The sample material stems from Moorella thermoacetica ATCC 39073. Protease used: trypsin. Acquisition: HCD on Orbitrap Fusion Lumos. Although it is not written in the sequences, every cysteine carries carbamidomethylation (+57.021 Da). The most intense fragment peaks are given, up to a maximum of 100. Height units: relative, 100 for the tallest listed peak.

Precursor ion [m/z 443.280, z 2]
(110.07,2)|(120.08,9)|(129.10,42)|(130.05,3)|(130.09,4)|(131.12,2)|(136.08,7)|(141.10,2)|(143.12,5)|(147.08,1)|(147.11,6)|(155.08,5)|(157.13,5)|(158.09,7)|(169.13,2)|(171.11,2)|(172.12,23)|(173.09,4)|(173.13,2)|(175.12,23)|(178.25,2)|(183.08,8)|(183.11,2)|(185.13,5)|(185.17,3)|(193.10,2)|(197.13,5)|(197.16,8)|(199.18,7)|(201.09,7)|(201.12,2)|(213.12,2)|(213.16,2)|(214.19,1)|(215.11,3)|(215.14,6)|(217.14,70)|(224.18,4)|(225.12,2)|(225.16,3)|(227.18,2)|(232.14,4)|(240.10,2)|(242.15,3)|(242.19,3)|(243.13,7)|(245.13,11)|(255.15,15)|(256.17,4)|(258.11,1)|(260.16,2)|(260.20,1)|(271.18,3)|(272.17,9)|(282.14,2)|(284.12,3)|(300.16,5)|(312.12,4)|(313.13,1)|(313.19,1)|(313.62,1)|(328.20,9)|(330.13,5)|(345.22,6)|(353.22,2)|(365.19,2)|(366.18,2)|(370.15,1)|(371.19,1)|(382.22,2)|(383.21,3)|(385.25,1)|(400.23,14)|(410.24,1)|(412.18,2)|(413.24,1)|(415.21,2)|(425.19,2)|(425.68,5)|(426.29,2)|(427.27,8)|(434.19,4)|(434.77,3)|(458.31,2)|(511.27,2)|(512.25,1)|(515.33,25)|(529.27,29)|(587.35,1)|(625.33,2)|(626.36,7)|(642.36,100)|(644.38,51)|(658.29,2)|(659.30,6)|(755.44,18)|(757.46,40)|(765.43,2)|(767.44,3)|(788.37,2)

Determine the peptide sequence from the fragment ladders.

Neutral mass 884.545 Da (precursor m/z 443.280, 2+).

Series: y; read from: C-terminus; start: water plus a proton (19.018):
y1 175.12: +156.10 = R
y2 232.14: +57.02 = G
y3 345.22: +113.08 = L/I
y4 458.31: +113.09 = L/I
y5 515.33: +57.02 = G
y6 644.38: +129.05 = E
y7 757.46: +113.08 = L/I
Between the last y ion and the whole peptide (MH+): 128.09 = K

Spectrum assigned to KLEGILGR (calc. 884.544 Da). These steps cannot tell L from I.

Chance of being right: 99%
Fragment annotation: 175.12 y1, 232.14 y2, 345.22 y3, 458.31 y4, 515.33 y5, 644.38 y6, 757.46 y7, 242.19 b2, 158.09 y1-NH3, 215.11 y2-NH3, 328.20 y3-NH3, 626.36 y6-H2O, 224.18 b2-H2O, 225.16 b2-NH3, 353.22 b3-H2O, 410.24 b4-H2O, 214.19 a2, 434.77 prec-NH3++, 282.14 internal-LEG-H2O, 300.16 internal-LEG, 413.24 internal-LEGI
Apparently also in the isolation window: MIIEQPR, 2+, precursor 443.74. Ions: 245.13 b2, 272.17 y2, 400.23 y3, 529.27 y4, 642.36 y5, 755.44 y6